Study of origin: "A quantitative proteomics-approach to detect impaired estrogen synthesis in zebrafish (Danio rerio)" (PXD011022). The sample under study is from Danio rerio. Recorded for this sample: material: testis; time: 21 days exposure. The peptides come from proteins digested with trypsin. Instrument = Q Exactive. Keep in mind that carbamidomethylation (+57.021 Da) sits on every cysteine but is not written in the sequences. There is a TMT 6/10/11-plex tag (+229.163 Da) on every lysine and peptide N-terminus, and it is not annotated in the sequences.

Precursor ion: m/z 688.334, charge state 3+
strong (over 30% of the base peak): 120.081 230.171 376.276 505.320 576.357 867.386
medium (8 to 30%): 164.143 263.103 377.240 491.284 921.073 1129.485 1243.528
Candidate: FNTCDFDNMLAEK (99%)
Mods: only the fixed ones | Chemical formula: C84[13C]8H141N19[15N]2O28S2 | Calculated monoisotopic mass: 2061.9905 Da | Share of listed intensity explained: 95% | Protein: Large ribosomal subunit protein uL16 (rpl10, Q7ZV96) | Residues: 176-188 | Measured neutral mass: 2061.980 Da | Order taken from the database: T3-D5, F6-D7, M9-L10
Peak identities: 120.081 (Imm-F); 230.171 (whole tag); 263.103 (internal DF); 376.276 (y1); 377.240 (b1); 491.284 (b2); 505.320 (y2); 576.357 (y3); 867.386 (b5); 1129.485 (b7); 1243.528 (b8)